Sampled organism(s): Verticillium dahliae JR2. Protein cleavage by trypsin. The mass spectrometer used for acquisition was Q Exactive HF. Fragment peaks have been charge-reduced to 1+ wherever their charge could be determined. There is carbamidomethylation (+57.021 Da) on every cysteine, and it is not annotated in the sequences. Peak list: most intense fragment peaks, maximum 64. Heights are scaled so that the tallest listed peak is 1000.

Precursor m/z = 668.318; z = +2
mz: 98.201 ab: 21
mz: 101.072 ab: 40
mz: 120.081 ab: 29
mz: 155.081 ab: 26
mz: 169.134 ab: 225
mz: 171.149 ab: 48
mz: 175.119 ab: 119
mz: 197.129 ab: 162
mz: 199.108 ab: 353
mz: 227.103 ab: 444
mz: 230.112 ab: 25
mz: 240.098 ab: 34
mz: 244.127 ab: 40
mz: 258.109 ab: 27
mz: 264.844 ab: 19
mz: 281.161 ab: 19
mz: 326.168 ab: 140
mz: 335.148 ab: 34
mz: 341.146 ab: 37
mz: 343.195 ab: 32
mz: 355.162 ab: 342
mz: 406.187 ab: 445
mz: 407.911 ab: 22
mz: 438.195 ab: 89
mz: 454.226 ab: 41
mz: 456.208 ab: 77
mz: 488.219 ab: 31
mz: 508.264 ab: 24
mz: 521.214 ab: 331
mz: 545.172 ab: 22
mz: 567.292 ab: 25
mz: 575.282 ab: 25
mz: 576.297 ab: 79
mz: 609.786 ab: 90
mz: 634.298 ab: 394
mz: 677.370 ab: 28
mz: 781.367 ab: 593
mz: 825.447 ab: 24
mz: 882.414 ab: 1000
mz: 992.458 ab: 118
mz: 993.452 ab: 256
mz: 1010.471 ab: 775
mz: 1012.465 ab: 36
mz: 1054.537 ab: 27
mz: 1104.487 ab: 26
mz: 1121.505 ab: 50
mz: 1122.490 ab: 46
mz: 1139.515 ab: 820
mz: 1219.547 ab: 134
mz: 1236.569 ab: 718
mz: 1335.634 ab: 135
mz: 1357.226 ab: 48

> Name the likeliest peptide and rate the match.
VPEQTFLDACR - highly likely, 90%

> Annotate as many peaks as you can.
immonium Q = 101.072, immonium F = 120.081, a2 = 169.134, y1 = 175.119, b2 = 197.129, internal-PE-CO = 199.108, internal-PE = 227.103, internal-QT = 230.112, internal-EQ-H2O = 240.098, internal-EQ = 258.109, b3 = 326.168, y2 = 335.148, internal-PEQ = 355.162, y3 = 406.187, b4 = 454.226, internal-PEQT = 456.208, y4 = 521.214, y10-H2O++ = 609.786, y5 = 634.298, y6 = 781.367, y7 = 882.414, y8-H2O = 992.458, y8-NH3 = 993.452, y8 = 1010.471, y9-H2O = 1121.505, y9-NH3 = 1122.490, y9 = 1139.515, y10-NH3 = 1219.547, y10 = 1236.569, parent = 1335.634

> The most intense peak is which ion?
The peak at m/z 882.414 comes from y7, that is, the last 7 residues (TFLDACR), charge 1+.

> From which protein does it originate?
Branched-chain-amino-acid aminotransferase (BJF96_g6365, A0A444RRT8), residues 104 to 114.